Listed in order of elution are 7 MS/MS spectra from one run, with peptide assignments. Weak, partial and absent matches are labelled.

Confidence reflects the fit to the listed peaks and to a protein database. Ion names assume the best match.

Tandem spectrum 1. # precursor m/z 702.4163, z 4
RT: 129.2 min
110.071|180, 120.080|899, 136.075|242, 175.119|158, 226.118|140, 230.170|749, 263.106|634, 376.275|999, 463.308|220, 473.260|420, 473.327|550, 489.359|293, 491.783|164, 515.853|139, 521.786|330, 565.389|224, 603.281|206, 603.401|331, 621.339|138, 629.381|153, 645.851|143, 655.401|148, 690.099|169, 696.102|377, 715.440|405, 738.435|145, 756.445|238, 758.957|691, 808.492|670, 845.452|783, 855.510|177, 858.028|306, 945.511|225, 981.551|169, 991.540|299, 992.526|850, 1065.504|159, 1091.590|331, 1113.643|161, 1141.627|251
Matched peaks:
* 376.275 = y(1) +K(tmt)
* 473.327 = y(2) +P
* 515.853 = y(5)²⁺ +SLK(tmt)
* 565.389 = y(6)²⁺ +V
* 715.440 = y(9)²⁺ +GNE
* 758.957 = y(10)²⁺ +S
* 808.492 = y(11)²⁺ +V
* 858.028 = y(12)²⁺ +V
* 629.381 = b(4)
* 845.452 = b(6) +SE
* 992.526 = b(7) +F
* 1091.590 = b(8) +V
* 120.080 = imm(F)
* 230.170 = whole tag
ID: (tmt)-QGTLSEFVVVSGNEVSLK(tmt)PK(tmt) with an M+1 precursor
Confidence: 99%
Chemical formula: C118[13C]12H216N27[15N]3O37 | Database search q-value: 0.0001 | Organism: Felis catus | Order not shown by the fragments: Q1-L4, S5-E6, G12-E14, S16-K18

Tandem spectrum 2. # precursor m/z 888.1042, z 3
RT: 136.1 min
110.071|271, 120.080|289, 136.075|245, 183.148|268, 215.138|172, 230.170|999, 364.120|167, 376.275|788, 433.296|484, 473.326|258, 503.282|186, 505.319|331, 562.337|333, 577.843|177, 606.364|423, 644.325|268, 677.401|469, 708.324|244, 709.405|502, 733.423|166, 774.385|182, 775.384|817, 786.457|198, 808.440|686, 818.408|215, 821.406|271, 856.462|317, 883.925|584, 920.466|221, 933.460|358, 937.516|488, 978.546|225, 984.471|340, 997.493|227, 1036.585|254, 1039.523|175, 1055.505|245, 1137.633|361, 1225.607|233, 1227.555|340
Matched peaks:
* 376.275 = y(1) +K(tmt)
* 505.319 = y(2) +E
* 606.364 = y(3) +T
* 677.401 = y(4) +A
* 808.440 = y(5) +M
* 978.546 = y(7) +GI
* 1225.607 = y(9) +SC(cam)
* 708.324 = b(4)
* 821.406 = b(5) +I
* 984.471 = b(6) +Y
* 1055.505 = b(7) +A
* 1227.555 = b(9) +N(deam)G
* 644.325 = b(4)-CH4SO
* 920.466 = b(6)-CH4SO
* 136.075 = imm(Y)
* 230.170 = whole tag
ID: (tmt)-M(ox)MAEIYAN(deam)GPISC(cam)GIMATEK(tmt)
Confidence: 90%
Chemical formula: C108[13C]8H190N24[15N]2O36S4 | Organism: Felis catus | Order not shown by the fragments: M1-E4, N8-G9, P10-I11, S12-C13, G14-I15

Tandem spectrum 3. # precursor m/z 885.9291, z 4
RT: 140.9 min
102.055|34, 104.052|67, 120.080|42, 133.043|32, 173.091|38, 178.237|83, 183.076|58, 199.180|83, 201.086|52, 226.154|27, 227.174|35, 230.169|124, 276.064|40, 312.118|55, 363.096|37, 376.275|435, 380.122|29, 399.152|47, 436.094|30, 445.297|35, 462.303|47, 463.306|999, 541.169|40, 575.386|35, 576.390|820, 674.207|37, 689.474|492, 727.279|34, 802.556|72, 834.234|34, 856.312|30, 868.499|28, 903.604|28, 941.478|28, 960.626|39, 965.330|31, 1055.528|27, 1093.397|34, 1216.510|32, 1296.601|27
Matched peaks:
* 376.275 = y(1) +K(tmt)
* 463.306 = y(2) +S
* 576.390 = y(3) +I
* 689.474 = y(4) +L
* 802.556 = y(5) +L
* 903.604 = y(6) +T
* 960.626 = y(7) +G
* 201.086 = b(2) +EA
* 965.330 = b(8)
* 1093.397 = b(9) +Q
* 445.297 = y(2)-H2O
* 183.076 = b(2)-H2O
* 312.118 = b(3)-H2O
* 399.152 = b(4)-H2O
* 674.207 = b(6)-H2O
* 834.234 = b(7)-H2O
* 1216.510 = b(24)-H2O²⁺
* 102.055 = a(1)
* 173.091 = a(2)
* 199.180 = LL-CO internal
* 227.174 = LL internal
* 276.064 = C(cam)D internal
* 363.096 = SC(cam)D internal
* 436.094 = C(cam)DC(cam) internal
* 104.052 = imm(M)
* 120.080 = imm(F)
* 133.043 = imm(C(cam))
* 230.169 = whole tag
ID: EAESC(cam)DC(cam)LQGFQLTHSLGGGTGSGMGTLLISK(tmt)
Confidence: 90%
Chemical formula: C145[13C]4H243N40[15N]O52S3 | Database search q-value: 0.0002 | Order not shown by the fragments: E1-A2, E3-L8, G10-M25

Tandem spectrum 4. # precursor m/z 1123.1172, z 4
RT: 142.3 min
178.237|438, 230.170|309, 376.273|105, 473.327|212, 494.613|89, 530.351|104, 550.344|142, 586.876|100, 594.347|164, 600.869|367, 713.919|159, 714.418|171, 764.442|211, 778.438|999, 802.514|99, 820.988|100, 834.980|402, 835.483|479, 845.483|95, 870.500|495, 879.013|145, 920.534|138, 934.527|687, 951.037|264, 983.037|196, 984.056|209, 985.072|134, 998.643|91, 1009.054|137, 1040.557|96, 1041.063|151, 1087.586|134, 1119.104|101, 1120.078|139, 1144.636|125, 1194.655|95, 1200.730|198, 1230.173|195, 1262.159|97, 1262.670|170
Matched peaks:
* 376.273 = y(1) +K(tmt)
* 594.347 = y(3) +AM(ox)
* 983.037 = y(14)²⁺
* 1040.557 = y(15)²⁺ +N(deam)
* 1262.159 = y(20)²⁺
* 802.514 = b(3) +(tmt)-QSK(tmt)
* 998.643 = b(5) +PV
* 550.344 = b(6)²⁺ +T
* 1200.730 = b(7) +T
* 600.869 = b(7)²⁺
* 713.919 = b(9)²⁺ +PE
* 778.438 = b(10)²⁺ +E
* 834.980 = b(11)²⁺ +I
* 870.500 = b(12)²⁺ +A
* 934.527 = b(13)²⁺ +Q
* 984.056 = b(14)²⁺ +V
* 530.351 = y(3)-CH4SO
* 951.037 = y(14)-CH4SO²⁺
* 1230.173 = y(20)-CH4SO²⁺
* 230.170 = whole tag
* 714.418 = b(9)²⁺ iso1
* 835.483 = b(11)²⁺ iso1
* 1041.063 = y(15)²⁺ iso1
* 1262.670 = y(20)²⁺ iso1
ID: (tmt)-QSK(tmt)PVTTPEEIAQVATISAN(deam)GDK(tmt)EIGNIISDAM(ox)K(tmt)
Confidence: 80%
Not ruled out: other, probability 20%

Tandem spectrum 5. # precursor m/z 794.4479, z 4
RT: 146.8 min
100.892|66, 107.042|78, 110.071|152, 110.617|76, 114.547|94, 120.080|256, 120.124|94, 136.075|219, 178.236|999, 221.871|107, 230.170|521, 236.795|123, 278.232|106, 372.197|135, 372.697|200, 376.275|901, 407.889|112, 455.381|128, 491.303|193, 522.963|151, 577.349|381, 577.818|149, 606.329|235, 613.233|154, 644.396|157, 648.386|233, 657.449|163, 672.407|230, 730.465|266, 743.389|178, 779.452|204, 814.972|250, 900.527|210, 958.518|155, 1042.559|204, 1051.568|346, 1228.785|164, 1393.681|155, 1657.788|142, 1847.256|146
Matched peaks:
* 376.275 = y(1) +K(tmt)
* 491.303 = y(2) +D
* 606.329 = y(3) +D
* 743.389 = y(4) +H
* 372.197 = y(4)²⁺
* 672.407 = b(8)²⁺
* 779.452 = b(10)²⁺ +VD
* 814.972 = b(11)²⁺ +A
* 110.071 = imm(H)
* 136.075 = imm(Y)
* 230.170 = whole tag
* 372.697 = y(4)²⁺ iso1
ID: (tmt)-K(tmt)GTELWLGVDALGLNIYEHDDK(tmt) with an M+1 precursor
Confidence: 85%
Not ruled out: other, probability 15%
Chemical formula: C136[13C]12H232N31[15N]3O42 | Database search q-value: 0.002 | Organism: Felis catus | Order not shown by the fragments: K1-G8, V9-D10, L12-E18

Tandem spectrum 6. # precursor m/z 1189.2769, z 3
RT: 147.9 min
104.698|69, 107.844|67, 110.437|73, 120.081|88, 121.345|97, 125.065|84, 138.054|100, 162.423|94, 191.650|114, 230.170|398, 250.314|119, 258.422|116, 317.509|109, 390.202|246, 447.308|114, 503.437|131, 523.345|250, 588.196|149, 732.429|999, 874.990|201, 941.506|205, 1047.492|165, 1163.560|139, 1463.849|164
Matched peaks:
* 523.345 = y(2) +FK(tmt)
* 1463.849 = y(8)
* 732.429 = y(8)²⁺
* 874.990 = y(11)²⁺ +GID
* 390.202 = b(1) +(tmt)-C(cam)
* 1047.492 = b(8)
* 120.081 = imm(F)
* 230.170 = whole tag
ID: (tmt)-C(cam)IGVGESDGSIWNPDGIDPK(tmt)ELEDFK(tmt) with an M+1 precursor
Confidence: 60%
Not ruled out: other, probability 40%

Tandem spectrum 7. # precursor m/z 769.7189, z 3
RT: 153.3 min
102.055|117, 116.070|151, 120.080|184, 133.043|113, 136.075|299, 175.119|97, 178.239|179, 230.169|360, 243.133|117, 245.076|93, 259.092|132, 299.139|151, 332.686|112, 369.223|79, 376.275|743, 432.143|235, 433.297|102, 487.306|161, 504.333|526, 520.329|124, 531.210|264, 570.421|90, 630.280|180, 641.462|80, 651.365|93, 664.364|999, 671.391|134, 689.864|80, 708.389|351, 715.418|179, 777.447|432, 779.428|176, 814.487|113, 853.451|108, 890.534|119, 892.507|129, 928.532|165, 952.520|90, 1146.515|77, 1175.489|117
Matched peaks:
* 376.275 = y(1) +K(tmt)
* 504.333 = y(2) +Q
* 664.364 = y(3) +C(cam)
* 332.686 = y(3)²⁺
* 777.447 = y(4) +L
* 890.534 = y(5) +I
* 1175.489 = b(10)
* 487.306 = y(2)-NH3
* 299.139 = a(2)
* 243.133 = EL internal
* 245.076 = DE internal
* 102.055 = imm(E)
* 120.080 = imm(F)
* 133.043 = imm(C(cam))
* 136.075 = imm(Y)
* 230.169 = whole tag
ID: YYGGTEFIDELEILC(cam)QK(tmt)
Confidence: 90%
Chemical formula: C102[13C]4H160N21[15N]O33S | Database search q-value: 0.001 | Organism: Felis catus | Order not shown by the fragments: Y1-E10, L11-E12

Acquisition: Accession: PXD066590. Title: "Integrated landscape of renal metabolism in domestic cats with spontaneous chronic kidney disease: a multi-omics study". Sample source (organism): Felis catus. The sample: material: kidney cortex. Digestion of the proteins employed trypsin. The mass spectrometer was Orbitrap Fusion Lumos.